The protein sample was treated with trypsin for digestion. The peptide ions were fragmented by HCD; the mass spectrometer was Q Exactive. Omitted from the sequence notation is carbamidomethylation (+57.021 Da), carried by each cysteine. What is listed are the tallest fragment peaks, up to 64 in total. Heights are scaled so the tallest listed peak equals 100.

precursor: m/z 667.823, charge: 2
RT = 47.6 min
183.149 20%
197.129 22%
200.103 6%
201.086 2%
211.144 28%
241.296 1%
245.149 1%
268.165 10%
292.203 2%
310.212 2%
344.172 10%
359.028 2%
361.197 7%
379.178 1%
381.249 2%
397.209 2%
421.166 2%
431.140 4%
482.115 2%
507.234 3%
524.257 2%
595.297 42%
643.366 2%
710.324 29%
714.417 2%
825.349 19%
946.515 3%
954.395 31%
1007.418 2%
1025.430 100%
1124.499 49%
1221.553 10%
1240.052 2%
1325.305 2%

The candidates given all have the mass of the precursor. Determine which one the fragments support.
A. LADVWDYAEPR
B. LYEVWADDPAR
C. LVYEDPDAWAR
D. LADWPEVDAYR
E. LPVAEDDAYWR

The answer is E. Totals of matched b and y ions: 1 for A, 1 for B, 1 for C, 2 for D and 12 for E.

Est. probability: 0.99
Peak annotations: y8 = 1025.430, y9 = 1124.499, y4 = 595.297, y7 = 954.395, y5 = 710.324, b2 = 211.144, internal PV = 197.129, a2 = 183.149, y6 = 825.349, internal PVA = 268.165, y10 = 1221.553, y2-NH3 = 344.172, y2 = 361.197, internal AEDD = 431.140, y3-NH3 = 507.234, b3 = 310.212, y8-H2O = 1007.418, b4 = 381.249, y3 = 524.257, internal AE = 201.086, internal PVAE = 397.209, b3-H2O = 292.203